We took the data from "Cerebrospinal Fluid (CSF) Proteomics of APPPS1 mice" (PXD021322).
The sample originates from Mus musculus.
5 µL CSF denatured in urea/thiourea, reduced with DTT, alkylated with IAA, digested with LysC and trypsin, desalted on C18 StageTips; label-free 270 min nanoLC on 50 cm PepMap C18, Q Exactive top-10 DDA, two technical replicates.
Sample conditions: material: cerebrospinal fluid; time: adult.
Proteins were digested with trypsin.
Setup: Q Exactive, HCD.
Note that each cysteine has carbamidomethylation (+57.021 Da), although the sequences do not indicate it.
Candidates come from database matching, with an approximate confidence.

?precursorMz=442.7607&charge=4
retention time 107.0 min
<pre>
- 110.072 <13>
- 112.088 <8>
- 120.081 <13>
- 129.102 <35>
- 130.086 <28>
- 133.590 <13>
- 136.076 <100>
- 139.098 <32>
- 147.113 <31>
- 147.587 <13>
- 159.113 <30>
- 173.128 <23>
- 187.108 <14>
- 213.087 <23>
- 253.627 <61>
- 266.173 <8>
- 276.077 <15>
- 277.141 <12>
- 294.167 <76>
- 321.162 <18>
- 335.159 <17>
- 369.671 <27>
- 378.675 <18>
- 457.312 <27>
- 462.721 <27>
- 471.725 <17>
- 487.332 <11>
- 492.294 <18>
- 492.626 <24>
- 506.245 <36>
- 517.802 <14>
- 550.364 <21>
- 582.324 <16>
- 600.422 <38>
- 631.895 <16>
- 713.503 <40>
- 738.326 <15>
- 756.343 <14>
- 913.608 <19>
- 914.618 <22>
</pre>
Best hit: RHPDYSVSLLLRLAK
Posterior probability: 99%
Error: -1.0 ppm; Explained intensity: 83%; Backbone bonds with an ion: 10 of 14; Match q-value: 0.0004; Species: Mus musculus; Residues the ladder does not order: R1-H2, P3-D4, R12-A14
Fragment assignments:
<pre>
- 110.072 <13> "imm H"
- 112.088 <8> "imm R-NH3"
- 120.081 <13> "?"
- 129.102 <35> "y1-H2O"
- 130.086 <28> "y1-NH3"
- 133.590 <13> "?"
- 136.076 <100> "imm Y"
- 139.098 <32> "?"
- 147.113 <31> "y1"
- 147.587 <13> "b2(2+)"
- 159.113 <30> "?"
- 173.128 <23> "?"
- 187.108 <14> "b3-H2O(2+)"
- 213.087 <23> "int PD"
- 253.627 <61> "b4(2+)"
- 266.173 <8> "a2"
- 276.077 <15> "?"
- 277.141 <12> "b2-NH3"
- 294.167 <76> "b2"
- 321.162 <18> "?"
- 335.159 <17> "b5(2+)"
- 369.671 <27> "b6-H2O(2+)"
- 378.675 <18> "b6(2+)"
- 457.312 <27> "y8(2+)"
- 462.721 <27> "b8-H2O(2+)"
- 471.725 <17> "b8(2+)"
- 487.332 <11> "y4"
- 492.294 <18> "y13(3+)"
- 492.626 <24> "y13(3+) M+1"
- 506.245 <36> "b4"
- 517.802 <14> "?"
- 550.364 <21> "y10(2+)"
- 582.324 <16> "?"
- 600.422 <38> "y5"
- 631.895 <16> "y11(2+)"
- 713.503 <40> "y6"
- 738.326 <15> "b6-H2O"
- 756.343 <14> "b6"
- 913.608 <19> "y8"
- 914.618 <22> "y8 M+1"
</pre>